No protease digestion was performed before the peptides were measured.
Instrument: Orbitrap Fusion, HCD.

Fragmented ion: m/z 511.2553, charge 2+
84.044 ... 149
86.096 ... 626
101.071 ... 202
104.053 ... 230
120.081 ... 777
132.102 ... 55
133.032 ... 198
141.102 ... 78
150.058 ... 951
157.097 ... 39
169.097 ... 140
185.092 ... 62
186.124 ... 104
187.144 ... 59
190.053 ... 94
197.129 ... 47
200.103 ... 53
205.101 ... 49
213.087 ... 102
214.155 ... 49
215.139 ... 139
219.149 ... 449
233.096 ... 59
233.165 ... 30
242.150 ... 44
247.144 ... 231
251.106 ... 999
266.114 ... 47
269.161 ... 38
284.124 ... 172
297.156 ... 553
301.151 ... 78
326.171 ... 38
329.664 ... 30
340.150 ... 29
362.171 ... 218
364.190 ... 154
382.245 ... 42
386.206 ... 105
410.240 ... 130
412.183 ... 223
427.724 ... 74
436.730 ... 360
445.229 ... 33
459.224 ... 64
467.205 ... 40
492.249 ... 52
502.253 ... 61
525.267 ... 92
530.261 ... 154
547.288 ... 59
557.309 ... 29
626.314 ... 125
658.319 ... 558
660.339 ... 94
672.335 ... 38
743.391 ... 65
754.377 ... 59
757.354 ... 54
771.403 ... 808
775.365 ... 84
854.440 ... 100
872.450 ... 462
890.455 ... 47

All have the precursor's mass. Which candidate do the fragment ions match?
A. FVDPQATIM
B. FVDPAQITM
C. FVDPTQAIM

Candidate B, FVDPAQITM. For the b and y ions, the match counts are 9 for A, 13 for B and 7 for C.

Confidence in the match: 99%
Fragment matches: 84.044 is imm. Q-NH3 | 86.096 is imm. L/I | 101.071 is imm. Q | 104.053 is imm. M | 120.081 is imm. F | 141.102 is int(PA-CO) | 150.058 is y1 | 169.097 is int(PA) | 185.092 is int(DP-CO) | 187.144 is int(IT-CO) | 197.129 is int(IT-H2O) | 200.103 is int(AQ) | 213.087 is int(DP) | 214.155 is int(QI-CO) | 215.139 is int(IT) | 219.149 is a2 | 233.096 is y2-H2O | 242.150 is int(QI) | 247.144 is b2 | 251.106 is y2 | 284.124 is int(DPA) | 297.156 is int(PAQ) | 362.171 is b3 | 364.190 is y3 | 410.240 is int(PAQI) | 412.183 is int(DPAQ) | 459.224 is b4 | 492.249 is y4 | 502.253 is precursor-H2O²⁺ | 530.261 is b5 | 658.319 is b6 | 660.339 is y6 | 754.377 is b7-NH3 | 757.354 is y7-H2O | 771.403 is b7 | 775.365 is y7 | 854.440 is b8-H2O | 872.450 is b8